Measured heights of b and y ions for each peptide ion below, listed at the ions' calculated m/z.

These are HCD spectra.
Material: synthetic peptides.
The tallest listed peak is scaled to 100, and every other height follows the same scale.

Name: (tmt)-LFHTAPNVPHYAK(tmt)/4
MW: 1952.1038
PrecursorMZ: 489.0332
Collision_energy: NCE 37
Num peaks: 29
314.194 47 b3(2+)
343.254 40 b1
364.718 32 b4(2+)
374.221 30 y4(2+)
376.276 43 y1
385.556 4 y8(3+)
400.237 16 b5(2+)
422.748 40 y5(2+)
442.917 2 y10(3+)
447.313 93 y2
448.763 4 b6(2+)
472.282 4 y6(2+)
490.323 100 b2
505.785 42 b7(2+)
529.303 3 y7(2+)
555.319 21 b8(2+)
577.830 17 y8(2+)
603.845 2 b9(2+)
610.376 99 y3
613.348 4 y9(2+)
627.382 17 b3
663.872 2 y10(2+)
728.429 7 b4
747.435 21 y4
799.466 16 b5
844.488 49 y5
943.556 1 y6
1010.562 1 b7
1109.630 1 b8

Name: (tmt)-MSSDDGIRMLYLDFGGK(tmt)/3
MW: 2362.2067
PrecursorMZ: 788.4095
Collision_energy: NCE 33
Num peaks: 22
361.211 12 b1
376.276 9 y1
433.297 5 y2
448.243 3 b2
490.319 15 y3
546.271 11 b8(2+)
611.792 4 b9(2+)
637.387 57 y4
650.302 26 b4
668.334 3 b10(2+)
749.865 4 b11(2+)
752.414 17 y5
765.329 50 b5
799.950 100 y12(2+)
806.407 7 b12(2+)
822.350 5 b6
857.463 35 y13(2+)
863.921 70 b13(2+)
937.455 5 b14(2+)
1002.009 10 y16(2+)
1028.561 4 y7
1141.646 4 y8

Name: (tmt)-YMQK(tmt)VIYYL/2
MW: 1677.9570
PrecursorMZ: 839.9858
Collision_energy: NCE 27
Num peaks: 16
295.165 4 y2
393.234 8 b1
458.229 2 y3
505.299 7 b4(2+)
524.274 4 b2
554.833 24 b5(2+)
611.375 83 b6(2+)
652.333 3 b3
692.907 100 b7(2+)
774.438 89 b8(2+)
1009.591 2 b4
1027.639 3 y6
1108.659 3 b5
1155.698 2 y7
1221.743 3 b6
1286.738 4 y8

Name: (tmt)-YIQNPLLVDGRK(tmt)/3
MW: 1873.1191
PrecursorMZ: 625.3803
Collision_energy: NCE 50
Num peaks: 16
295.203 23 y3(2+)
376.276 45 y1
393.234 100 b1
506.318 63 b2
563.861 2 y8(2+)
589.398 28 y3
634.376 64 b3
704.425 7 y4
748.419 58 b4
803.494 3 y5
845.472 3 b5
916.578 4 y6
958.556 2 b6
1029.662 2 y7
1126.715 5 y8
1240.757 1 y9

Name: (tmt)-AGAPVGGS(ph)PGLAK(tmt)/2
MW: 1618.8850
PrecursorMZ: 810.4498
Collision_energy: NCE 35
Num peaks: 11
301.207 26 b1
358.229 39 b2
376.276 69 y1
429.266 100 b3
447.313 33 y2
526.319 10 b4
617.418 8 y4
625.387 24 b5
682.409 13 b6
714.471 90 y5
739.430 15 b7

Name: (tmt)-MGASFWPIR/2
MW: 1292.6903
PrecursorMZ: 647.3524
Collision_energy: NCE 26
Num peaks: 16
175.119 85 y1
288.203 3 y2
361.211 34 b1
385.256 21 y3
418.232 7 b2
489.269 12 b3
571.335 9 y4
576.301 11 b4
718.404 8 y5
723.370 46 b5
805.436 16 y6
876.473 7 y7
909.449 100 b6
933.494 53 y8
1006.502 6 b7
1119.586 51 b8

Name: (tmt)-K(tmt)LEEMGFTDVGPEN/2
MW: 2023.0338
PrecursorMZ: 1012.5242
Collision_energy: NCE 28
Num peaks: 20
262.103 2 y2
359.156 26 y3
416.178 32 y4
515.246 7 y5
587.428 3 b1
630.273 4 y6
647.367 8 b7(2+)
697.891 6 b8(2+)
755.405 100 b9(2+)
804.939 67 b10(2+)
833.450 37 b11(2+)
881.976 5 b12(2+)
946.497 33 b13(2+)
1089.638 5 b5
1146.659 4 b6
1293.728 6 b7
1394.775 6 b8
1509.802 16 b9
1608.871 10 b10
1665.892 9 b11

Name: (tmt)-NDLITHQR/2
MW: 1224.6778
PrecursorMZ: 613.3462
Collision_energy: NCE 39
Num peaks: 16
175.119 78 y1
303.178 16 y2
344.213 19 b1
440.236 15 y3
459.240 100 b2
462.261 10 b6(2+)
526.290 28 b7(2+)
541.284 22 y4
572.324 53 b3
654.368 19 y5
685.408 52 b4
767.452 72 y6
786.456 48 b5
882.479 18 y7
923.515 15 b6
1051.573 20 b7